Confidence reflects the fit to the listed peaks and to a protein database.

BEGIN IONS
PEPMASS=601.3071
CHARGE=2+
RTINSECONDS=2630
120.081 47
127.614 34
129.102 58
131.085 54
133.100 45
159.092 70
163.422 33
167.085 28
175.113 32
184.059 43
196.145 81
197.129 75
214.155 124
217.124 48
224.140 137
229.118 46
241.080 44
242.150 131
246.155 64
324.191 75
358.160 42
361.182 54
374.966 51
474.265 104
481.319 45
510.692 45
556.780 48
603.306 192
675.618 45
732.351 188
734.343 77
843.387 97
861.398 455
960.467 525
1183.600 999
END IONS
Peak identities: [(246.16, "y2 +RA"), (361.18, "y3 +D"), (474.27, "y4 +L"), (603.31, "y5 +E"), (732.35, "y6 +E"), (861.40, "y7 +E"), (960.47, "y8 +V"), (242.15, "b2 +QL"), (556.78, "b9++"), (358.16, "y6-NH3++"), (843.39, "y7-H2O"), (224.14, "b2-H2O"), (324.19, "b3-NH3"), (214.16, "a2"), (229.12, "VE internal")]
Proposed peptide: QLVEEELDRA, 99%
Share of listed intensity explained: 54%
Backbone bonds with an ion: 8 of 9
Observed mass: 1200.600 Da
Order taken from the database: Q1-L2

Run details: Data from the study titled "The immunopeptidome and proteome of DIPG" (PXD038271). Species: Homo sapiens. Sample conditions: strain: SU-DIPG43; material: cultured cells; health: diffuse intrinsic pontine glioma; medium: tumor stem medium; extract: HLA-A2 peptide pull-down (BB7.2); method: Q Exactive Plus, nanoLC-MS/MS DDA. Digestion: none; peptides measured without protease treatment.